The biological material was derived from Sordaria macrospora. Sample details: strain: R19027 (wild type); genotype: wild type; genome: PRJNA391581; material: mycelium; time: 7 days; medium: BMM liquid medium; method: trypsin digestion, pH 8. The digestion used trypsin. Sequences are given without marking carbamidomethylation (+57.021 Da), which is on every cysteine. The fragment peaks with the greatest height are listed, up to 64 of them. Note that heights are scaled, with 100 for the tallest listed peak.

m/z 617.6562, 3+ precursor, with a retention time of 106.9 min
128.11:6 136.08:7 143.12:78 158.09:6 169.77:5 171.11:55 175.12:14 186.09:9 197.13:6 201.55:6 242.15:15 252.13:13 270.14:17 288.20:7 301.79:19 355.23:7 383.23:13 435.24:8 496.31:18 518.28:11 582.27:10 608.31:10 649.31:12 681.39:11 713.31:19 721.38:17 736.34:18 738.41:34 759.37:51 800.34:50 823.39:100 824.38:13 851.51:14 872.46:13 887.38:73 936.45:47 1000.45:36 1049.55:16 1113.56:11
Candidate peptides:
  GLANPTALLLSSMM[+15.9949]M[+15.9949]LR [90%]
  GLANPTALLLSSM[+15.9949]MM[+15.9949]LR [5%]
Theoretical neutral mass: 1849.9464 Da
Mass error: +0.2 ppm
Intensity explained: 66%
Backbone bonds with an ion: 11 of 16
From protein: Isocitrate dehydrogenase [NAD] subunit 2, mitochondrial (SMACR_00855, A0A8S9A8N9)
Position in protein: 317-333
Precursor neutral mass: 1849.947 Da
Residues whose order the peaks leave open: G1-L2, N4-L8
Interpreted peaks, assuming the first: 143.12 a2 | 887.38 y7 | 171.11 b2 | 800.34 y6 | 1000.45 y8 | 738.41 b8 | 713.31 y5 | 736.34 y6-CH4SO | 496.31 internal PTALL | 270.14 internal PTA | 721.38 b8-NH3 | 1049.55 y9-CH4SO | 242.15 b3 | 175.12 y1 | 851.51 b9 | 252.13 internal PTA-H2O | 383.23 internal PTAL | 649.31 y5-CH4SO | 1113.56 y9 | 582.27 y4 | 608.31 b7-NH3 | 186.09 internal AN | 435.24 y3 | 288.20 y2 | 158.09 y1-NH3